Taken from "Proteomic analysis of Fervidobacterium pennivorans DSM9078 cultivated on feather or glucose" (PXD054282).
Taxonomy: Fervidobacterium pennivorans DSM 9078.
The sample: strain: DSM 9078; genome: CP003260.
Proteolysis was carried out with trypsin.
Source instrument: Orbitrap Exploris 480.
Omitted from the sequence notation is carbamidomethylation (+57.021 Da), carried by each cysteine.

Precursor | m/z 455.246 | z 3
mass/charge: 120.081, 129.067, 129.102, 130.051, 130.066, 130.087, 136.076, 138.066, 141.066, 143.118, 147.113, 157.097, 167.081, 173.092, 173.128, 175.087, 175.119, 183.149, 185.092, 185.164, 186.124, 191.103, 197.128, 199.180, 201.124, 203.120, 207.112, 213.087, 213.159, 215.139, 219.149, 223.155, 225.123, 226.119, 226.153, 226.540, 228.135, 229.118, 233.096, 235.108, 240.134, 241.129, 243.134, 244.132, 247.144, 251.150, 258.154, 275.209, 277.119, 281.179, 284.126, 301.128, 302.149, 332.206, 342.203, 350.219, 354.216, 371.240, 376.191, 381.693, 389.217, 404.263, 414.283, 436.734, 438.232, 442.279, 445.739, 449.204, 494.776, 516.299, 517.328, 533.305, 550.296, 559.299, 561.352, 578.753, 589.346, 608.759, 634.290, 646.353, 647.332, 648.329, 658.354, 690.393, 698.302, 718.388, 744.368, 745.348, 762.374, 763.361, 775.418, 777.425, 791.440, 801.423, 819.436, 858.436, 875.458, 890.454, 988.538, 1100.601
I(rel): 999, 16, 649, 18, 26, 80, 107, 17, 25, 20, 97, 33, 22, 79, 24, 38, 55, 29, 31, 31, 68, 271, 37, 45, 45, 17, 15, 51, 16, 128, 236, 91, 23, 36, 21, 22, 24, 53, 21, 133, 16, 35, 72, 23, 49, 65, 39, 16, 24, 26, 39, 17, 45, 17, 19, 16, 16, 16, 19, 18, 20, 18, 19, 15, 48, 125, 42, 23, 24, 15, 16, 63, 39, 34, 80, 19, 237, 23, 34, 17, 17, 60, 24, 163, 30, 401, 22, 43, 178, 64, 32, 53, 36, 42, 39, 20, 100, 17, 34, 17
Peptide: FVELINDERTK 99%
Modifications: none
Chemical formula: C60H98N16O20
Theoretical neutral mass: 1362.7143 Da
Share of listed intensity explained: 43%
Backbone bonds with an ion: 8 of 10
Taxon: Fervidobacterium pennivorans
Observed mass: 1362.716 Da
Residues the ladder does not order: F1-V2, R9-T10
Interpreted peaks: 147.113 [y1]; 404.263 [y3]; 533.305 [y4]; 648.329 [y5]; 762.374 [y6]; 381.693 [y6^2]; 875.458 [y7]; 438.232 [y7^2]; 988.538 [y8]; 494.776 [y8^2]; 559.299 [y9^2]; 247.144 [b2]; 376.191 [b3]; 129.102 [y1-H2O]; 130.087 [y1-NH3]; 258.154 [y4-H2O^2]; 744.368 [y6-H2O]; 745.348 [y6-NH3]; 858.436 [y7-NH3]; 550.296 [y9-H2O^2]; 219.149 [a2]; 342.203 [internal VEL]; 120.081 [F immonium]